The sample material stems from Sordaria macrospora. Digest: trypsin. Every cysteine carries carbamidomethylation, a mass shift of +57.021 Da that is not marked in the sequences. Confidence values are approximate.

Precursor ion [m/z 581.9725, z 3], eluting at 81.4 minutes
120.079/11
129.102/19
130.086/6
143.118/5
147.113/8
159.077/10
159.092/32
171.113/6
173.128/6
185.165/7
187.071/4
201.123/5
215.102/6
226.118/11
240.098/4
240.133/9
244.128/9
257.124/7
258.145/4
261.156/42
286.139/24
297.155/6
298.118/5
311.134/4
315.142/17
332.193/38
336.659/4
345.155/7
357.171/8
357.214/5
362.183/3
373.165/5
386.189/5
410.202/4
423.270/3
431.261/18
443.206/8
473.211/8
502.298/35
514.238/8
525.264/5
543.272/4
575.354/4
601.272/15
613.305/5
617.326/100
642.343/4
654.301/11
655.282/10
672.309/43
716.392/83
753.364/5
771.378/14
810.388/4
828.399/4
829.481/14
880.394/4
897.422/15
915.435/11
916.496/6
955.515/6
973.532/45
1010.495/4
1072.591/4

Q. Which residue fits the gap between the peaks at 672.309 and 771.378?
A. They sit 99.069 apart, and that matches valine (V) (residue mass 99.068).

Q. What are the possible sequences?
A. SAWQQAVGSLVDAVANK
Certainty: 99%

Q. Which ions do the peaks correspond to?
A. y(6) = 617.33; y(7) = 716.39; y(10) = 973.53; b(6) = 672.31; y(2) = 261.16; y(3) = 332.19; y(5) = 502.30; imm W = 159.09; VDA internal = 286.14; y(1)-H2O = 129.10; y(4) = 431.26; b(5) = 601.27; b(9)-H2O = 897.42; y(8) = 829.48; b(7) = 771.38; b(6)-H2O = 654.30; b(9) = 915.44; b(6)-NH3 = 655.28; b(2) = 159.08; y(2)-NH3 = 244.13; GSL-H2O internal = 240.13; b(4) = 473.21; y(1) = 147.11; WQQ internal = 443.21; AWQQ internal = 514.24; b(3) = 345.16; QQ internal = 257.12; VD internal = 215.10; y(10)-H2O = 955.52; SL-CO internal = 173.13; y(1)-NH3 = 130.09; AV internal = 171.11; b(7)-H2O = 753.36; SL internal = 201.12; AV-CO internal = 143.12; VGSL internal = 357.21; GSL internal = 258.15; DA internal = 187.07; b(8)-H2O = 810.39; b(8) = 828.40; y(11) = 1072.59

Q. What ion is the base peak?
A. The ion observed at m/z 617.326 is y(6). It represents the last 6 residues (DAVANK), charge 1+.

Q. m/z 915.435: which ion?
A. The ion at m/z 915.435 is b(9), corresponding to the first 9 residues (SAWQQAVGS), charge 1+.

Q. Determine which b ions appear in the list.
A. b2, b3, b4, b5, b6, b7, b8 and b9.